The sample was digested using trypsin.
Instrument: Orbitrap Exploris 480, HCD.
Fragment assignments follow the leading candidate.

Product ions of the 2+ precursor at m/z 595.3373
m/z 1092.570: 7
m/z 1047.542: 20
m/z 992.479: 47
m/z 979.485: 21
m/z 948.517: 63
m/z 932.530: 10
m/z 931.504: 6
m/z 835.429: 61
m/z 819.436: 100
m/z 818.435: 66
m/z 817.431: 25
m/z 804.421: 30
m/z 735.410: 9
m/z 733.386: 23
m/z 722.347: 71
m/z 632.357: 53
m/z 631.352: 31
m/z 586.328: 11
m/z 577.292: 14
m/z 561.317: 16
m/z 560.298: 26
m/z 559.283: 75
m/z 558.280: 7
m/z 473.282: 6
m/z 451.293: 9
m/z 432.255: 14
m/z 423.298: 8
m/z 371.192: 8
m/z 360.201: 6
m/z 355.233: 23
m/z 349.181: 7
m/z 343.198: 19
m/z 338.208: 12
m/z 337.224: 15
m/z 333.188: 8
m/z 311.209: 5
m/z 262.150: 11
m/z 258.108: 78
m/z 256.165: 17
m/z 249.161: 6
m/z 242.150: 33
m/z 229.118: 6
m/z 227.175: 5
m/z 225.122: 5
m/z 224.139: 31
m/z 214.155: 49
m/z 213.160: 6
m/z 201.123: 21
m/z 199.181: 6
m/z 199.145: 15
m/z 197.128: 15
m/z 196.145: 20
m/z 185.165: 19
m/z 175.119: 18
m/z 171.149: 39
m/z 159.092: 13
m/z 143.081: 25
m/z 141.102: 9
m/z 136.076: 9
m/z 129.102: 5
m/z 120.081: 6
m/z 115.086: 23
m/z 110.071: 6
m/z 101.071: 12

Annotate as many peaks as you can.
175.119 = y1, 333.188 = y3, 559.283 = y5, 722.347 = y6, 835.429 = y7, 948.517 = y8, 242.150 = b2, 355.233 = b3, 224.139 = b2-H2O, 225.122 = b2-NH3, 337.224 = b3-H2O, 338.208 = b3-NH3, 451.293 = b4-NH3, 101.071 = a1, 214.155 = a2, 586.328 = p-H2O++, 136.076 = immonium Y

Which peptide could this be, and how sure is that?
#1 QLIIYPEGTR (90%)
Further peaks fit a co-eluting peptide: VVGMAGVLDSSR, charge 2, m/z 595.81; its peaks: 199.145 = b2, 256.165 = b3, 262.150 = y2, 349.181 = y3, 577.292 = y5, 733.386 = y7, 804.421 = y8, 992.479 = y10